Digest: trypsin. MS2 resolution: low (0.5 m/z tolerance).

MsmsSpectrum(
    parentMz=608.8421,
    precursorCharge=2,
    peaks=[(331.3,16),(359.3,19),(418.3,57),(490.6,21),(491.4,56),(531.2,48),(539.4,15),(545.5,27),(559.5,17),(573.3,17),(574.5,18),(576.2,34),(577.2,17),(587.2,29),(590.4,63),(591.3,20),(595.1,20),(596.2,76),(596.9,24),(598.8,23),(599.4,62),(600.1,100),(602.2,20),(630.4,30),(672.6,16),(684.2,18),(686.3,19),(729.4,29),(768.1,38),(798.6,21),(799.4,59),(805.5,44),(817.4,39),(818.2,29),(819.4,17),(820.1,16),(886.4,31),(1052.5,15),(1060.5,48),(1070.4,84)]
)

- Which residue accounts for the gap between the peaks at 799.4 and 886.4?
  The two peaks differ by 87.0; this matches serine (S), residue mass 87.0.

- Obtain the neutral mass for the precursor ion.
  1215.670 Da, calculated as (m/z − 1.00728) × 2.

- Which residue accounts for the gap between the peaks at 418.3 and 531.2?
  Gap: 112.9 | Match: leucine or isoleucine (L/I) | Residue mass: 113.1

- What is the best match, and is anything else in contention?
  GVSDEVVLSAIK
Estimated confidence: near certain, 99%

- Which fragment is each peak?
  y3 +AIK (331.3), y4 +S (418.3), y5 +L (531.2), y6 +V (630.4), y7 +V (729.4), y10 +SDE (1060.5), b4 (359.3), b6 +EV (587.2), b7 +V (686.3), b8 +L (799.4), b9 +S (886.4), b11 +AI (1070.4), b11-H2O (1052.5), precursor-H2O++ (600.1)

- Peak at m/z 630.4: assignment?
  It is y6 at m/z 630.4: the last 6 residues (VLSAIK), charge 1+.

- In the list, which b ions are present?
  b4, b6, b7, b8, b9 and b11.